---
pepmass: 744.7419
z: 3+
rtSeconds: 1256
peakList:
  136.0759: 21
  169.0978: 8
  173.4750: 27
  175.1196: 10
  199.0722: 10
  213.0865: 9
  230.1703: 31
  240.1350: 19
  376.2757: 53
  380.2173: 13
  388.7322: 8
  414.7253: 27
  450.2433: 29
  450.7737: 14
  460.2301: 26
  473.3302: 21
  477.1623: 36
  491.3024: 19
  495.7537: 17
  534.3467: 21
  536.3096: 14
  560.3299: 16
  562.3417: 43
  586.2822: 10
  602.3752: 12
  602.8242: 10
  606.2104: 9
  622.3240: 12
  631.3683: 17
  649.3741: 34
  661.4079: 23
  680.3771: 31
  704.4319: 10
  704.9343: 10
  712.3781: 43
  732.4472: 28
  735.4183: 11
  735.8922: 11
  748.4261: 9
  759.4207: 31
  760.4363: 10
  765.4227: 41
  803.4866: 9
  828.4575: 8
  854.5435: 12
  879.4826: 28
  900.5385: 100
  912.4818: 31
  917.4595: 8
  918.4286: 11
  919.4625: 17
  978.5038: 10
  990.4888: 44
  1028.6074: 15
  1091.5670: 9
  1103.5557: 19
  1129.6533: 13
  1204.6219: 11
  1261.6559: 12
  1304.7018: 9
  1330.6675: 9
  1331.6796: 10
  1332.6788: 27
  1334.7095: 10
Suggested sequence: (+229.16)-TTQAQC(+57.02)ALTGAPAAVADK(+229.16)
Confidence: 0.99
Modified residues: a TMT 6/10/11-plex tag on the N-terminus, carbamidomethylation on C6 and a TMT 6/10/11-plex tag on K18; Mass error: +2.4 ppm; Share of listed intensity explained: 45%; Cleavages seen: 15 of 17; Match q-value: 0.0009; Protein's organism: Chlamydomonas reinhardtii; Stretches of unproven order: T1-Q3
Identified fragments:
169.0978 → internal-AP
230.1703 → tag ion
240.1350 → internal-APA
376.2757 → y1
450.7737 → y7++
491.3024 → y2
560.3299 → b3
562.3417 → y3
631.3683 → b4
661.4079 → y4
732.4472 → y5
759.4207 → b5
803.4866 → y6
900.5385 → y7
919.4625 → b6
990.4888 → b7
1028.6074 → y9
1103.5557 → b8
1129.6533 → y10
1204.6219 → b9
1261.6559 → b10
1332.6788 → b11

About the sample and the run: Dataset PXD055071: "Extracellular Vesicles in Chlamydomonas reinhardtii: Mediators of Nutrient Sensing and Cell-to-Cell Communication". Sampled organism(s): Chlamydomonas reinhardtii. Sample details: material: extracellular vesicles from culture medium. Peptides were produced with trypsin as the protease. The peptide ions were fragmented by HCD; the mass spectrometer was Orbitrap Fusion.